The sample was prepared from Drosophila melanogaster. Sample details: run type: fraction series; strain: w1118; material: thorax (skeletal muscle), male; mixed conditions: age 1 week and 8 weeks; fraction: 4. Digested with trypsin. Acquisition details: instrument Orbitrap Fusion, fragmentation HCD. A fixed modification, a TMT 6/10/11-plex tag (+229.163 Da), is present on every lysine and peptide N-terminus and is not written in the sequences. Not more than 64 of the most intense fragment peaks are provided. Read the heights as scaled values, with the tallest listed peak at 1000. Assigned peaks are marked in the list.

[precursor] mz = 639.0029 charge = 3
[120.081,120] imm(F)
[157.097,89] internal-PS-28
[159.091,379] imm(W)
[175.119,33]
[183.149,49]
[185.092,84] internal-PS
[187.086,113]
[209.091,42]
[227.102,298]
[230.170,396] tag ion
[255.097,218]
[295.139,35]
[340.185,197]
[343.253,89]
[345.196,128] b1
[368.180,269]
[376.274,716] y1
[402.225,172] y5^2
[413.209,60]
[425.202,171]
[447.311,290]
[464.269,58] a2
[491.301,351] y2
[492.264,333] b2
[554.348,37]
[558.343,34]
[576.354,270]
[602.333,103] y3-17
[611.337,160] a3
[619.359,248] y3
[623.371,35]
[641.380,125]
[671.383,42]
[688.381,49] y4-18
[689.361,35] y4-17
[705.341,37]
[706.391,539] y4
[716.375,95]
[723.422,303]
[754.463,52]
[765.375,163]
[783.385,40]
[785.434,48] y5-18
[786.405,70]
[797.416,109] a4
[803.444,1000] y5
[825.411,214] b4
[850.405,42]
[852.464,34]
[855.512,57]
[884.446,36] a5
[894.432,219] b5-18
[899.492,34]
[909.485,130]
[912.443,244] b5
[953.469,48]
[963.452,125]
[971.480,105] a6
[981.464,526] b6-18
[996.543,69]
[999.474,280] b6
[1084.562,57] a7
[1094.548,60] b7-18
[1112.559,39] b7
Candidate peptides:
1) DFFWSSLPSQDK (very high, 99%)
Mods: only the fixed ones
Molecular formula: C84[13C]8H133N17[15N]2O25
Theoretical neutral mass: 1913.9929 Da
Mass error: -3.1 ppm
Bond coverage: 10 of 11
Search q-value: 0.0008
Observed mass: 1913.987 Da
Stretches of unproven order: F3-W4